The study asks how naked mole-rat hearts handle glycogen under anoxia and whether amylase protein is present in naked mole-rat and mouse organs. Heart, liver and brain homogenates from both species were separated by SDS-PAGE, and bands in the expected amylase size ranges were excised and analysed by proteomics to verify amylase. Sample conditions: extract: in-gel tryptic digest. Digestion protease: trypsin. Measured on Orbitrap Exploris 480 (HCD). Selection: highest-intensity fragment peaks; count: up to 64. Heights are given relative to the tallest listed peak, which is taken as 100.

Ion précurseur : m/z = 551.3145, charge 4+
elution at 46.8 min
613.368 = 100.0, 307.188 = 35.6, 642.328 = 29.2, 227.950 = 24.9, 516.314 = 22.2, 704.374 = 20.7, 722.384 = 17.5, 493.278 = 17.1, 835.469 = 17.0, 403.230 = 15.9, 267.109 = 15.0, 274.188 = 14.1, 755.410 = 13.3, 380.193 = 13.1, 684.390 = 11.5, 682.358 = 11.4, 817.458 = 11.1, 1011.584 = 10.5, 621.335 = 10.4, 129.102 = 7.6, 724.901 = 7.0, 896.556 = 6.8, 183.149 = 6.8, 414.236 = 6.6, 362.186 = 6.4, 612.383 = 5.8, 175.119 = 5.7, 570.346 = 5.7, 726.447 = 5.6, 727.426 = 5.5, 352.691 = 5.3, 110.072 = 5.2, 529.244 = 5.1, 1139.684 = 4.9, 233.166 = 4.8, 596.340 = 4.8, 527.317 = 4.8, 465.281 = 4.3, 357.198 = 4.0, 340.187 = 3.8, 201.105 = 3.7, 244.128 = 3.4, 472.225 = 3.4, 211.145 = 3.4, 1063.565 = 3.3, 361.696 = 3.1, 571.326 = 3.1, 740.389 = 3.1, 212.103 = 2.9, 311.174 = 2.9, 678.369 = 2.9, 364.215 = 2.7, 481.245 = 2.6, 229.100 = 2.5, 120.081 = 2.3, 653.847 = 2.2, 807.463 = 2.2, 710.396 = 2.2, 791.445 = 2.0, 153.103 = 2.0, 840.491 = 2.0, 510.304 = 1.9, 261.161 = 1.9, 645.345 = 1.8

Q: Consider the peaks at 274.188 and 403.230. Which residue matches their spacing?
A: A gap of 129.042 fits glutamate (E), residue mass 129.043.

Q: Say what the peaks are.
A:
immonium H	110.072
y(1)	175.119
internal LP-CO	183.149
internal PM-CO	201.105
internal LP	211.145
internal PM	229.100
internal KD	244.128
b(2)	267.109
y(2)	274.188
y(5)²⁺	307.188
b(5)²⁺	311.174
internal PLE	340.187
b(6)-H2O²⁺	352.691
internal PMK	357.198
b(6)²⁺	361.696
b(3)-H2O	362.186
b(3)	380.193
y(3)	403.230
internal KDGL	414.236
a(4)	465.281
internal PMKD	472.225
b(4)	493.278
y(4)	516.314
internal PMKDG	529.244
y(10)²⁺	570.346
b(10)²⁺	596.340
y(5)	613.368
b(5)	621.335
internal PMKDGL	642.328
b(11)²⁺	653.847
b(12)²⁺	682.358
y(12)²⁺	684.390
b(6)-H2O	704.374
b(6)	722.384
y(6)	726.447
b(7)-H2O	817.458
b(7)	835.469
y(8)	896.556
y(9)	1011.584
b(9)	1063.565
y(10)	1139.684

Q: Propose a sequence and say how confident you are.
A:
1) HELIQTLPMKDGLIPLEVR (prob. 0.99)

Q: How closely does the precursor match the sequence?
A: Calculated m/z 551.3133 implies an error of +2.1 ppm.

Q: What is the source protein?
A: Methanethiol oxidase (GW7_10561, G5AK02, Heterocephalus glaber), residues 258 to 276; the same sequence is also encoded elsewhere (other genes: 1).